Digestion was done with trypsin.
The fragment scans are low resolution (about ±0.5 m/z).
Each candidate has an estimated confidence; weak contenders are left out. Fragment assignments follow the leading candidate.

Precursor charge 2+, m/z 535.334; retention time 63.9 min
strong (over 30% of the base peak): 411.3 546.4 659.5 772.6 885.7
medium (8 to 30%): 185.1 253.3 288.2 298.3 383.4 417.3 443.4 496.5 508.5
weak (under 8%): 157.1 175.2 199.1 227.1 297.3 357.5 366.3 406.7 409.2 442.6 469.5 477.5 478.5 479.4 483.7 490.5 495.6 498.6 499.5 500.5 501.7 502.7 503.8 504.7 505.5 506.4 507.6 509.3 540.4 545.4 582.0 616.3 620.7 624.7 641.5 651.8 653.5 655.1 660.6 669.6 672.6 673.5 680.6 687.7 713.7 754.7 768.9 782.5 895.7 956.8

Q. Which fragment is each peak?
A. y1 (175.2) | y2 (288.2) | y3 (417.3) | y4 (546.4) | y5 (659.5) | y6 (772.6) | y7 (885.7) | y7^2 (443.4) | y8 (956.8) | b2 (185.1) | b3 (298.3) | b4 (411.3) | b6 (653.5) | b7 (782.5) | b8 (895.7) | y5-H2O (641.5) | a4 (383.4) | a5 (496.5) | y5 isotope (660.6)

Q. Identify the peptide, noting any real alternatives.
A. LAIILEELR (0.99)

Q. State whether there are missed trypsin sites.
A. No.